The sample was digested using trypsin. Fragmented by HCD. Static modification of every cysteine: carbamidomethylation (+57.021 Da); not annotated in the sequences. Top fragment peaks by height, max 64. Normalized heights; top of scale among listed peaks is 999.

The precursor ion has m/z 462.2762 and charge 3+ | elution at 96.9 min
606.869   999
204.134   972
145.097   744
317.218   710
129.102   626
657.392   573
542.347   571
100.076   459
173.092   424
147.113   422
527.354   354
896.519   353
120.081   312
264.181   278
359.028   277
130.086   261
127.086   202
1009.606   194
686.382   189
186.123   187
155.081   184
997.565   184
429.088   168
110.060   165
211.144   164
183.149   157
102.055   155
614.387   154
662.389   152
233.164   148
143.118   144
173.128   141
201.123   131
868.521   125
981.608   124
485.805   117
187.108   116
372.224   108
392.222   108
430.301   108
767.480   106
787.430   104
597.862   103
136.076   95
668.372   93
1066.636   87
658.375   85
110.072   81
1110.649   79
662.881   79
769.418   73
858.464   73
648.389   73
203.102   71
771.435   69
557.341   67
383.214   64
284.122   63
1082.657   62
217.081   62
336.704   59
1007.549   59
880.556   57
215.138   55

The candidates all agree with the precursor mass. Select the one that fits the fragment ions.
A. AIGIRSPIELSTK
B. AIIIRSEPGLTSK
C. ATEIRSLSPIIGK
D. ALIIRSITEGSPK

Pick C, ATEIRSLSPIIGK. Match counts for b and y ions: 2 for A, 2 for B, 14 for C and 2 for D.

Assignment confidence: 0.99
Peak identities:
immonium E 102.055
y1-18 129.102
y1-17 130.086
a2 145.097
y1 147.113
b2-18 155.081
b2 173.092
int(SL-28) 173.128
int(PI-28) 183.149
y2-18 186.123
y2-17 187.108
int(SL) 201.123
y2 204.134
int(PI) 211.144
y5^2 264.181
b3-18 284.122
y3 317.218
y4 430.301
y9^2 485.805
y5 527.354
y10^2 542.347
y11-18^2 597.862
y11^2 606.869
y6 614.387
y12-18^2 648.389
y12^2 657.392
b7 771.435
b8 858.464